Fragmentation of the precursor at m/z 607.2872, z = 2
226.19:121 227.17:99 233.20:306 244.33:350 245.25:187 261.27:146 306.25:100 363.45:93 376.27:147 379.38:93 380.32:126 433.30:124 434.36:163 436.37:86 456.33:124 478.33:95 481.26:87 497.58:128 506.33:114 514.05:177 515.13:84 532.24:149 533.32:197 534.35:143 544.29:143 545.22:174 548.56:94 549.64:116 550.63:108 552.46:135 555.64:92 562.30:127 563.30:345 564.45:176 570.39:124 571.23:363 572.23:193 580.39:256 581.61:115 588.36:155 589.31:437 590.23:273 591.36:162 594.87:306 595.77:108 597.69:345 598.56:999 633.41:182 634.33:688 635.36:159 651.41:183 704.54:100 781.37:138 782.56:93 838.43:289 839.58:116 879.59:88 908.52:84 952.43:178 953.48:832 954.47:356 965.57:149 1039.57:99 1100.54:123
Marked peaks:
- y2, 306.25
- y3, 434.36
- y4, 563.30
- y5, 634.33
- y6, 781.37
- y7, 838.43
- y8, 953.48
- y9, 1100.54
- b2, 261.27
- b3, 376.27
- b4, 433.30
- b5, 580.39
- b6, 651.41
- b8, 908.52
- b9, 1039.57
- b5-18, 562.30
- b6-18, 633.41
- a2, 233.20
- p-18(2+), 598.56
- y5 13C, 635.36
- y7 13C, 839.58
- y8 13C, 954.47
ID: IFDGFAEQMR
Est. probability: 0.99
Lower-ranked matches: -
Chemical formula: C54H80N14O16S
Intensity explained: 47%
Bonds covered: 9 of 9
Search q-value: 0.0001

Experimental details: Species in the dataset: Bathymodiolus thermophilus and Bathymodiolus azoricus. Sample conditions: material: gill tissue. Proteins were subjected to digestion with trypsin. Fragment masses are of low resolution, good to about 0.5 m/z.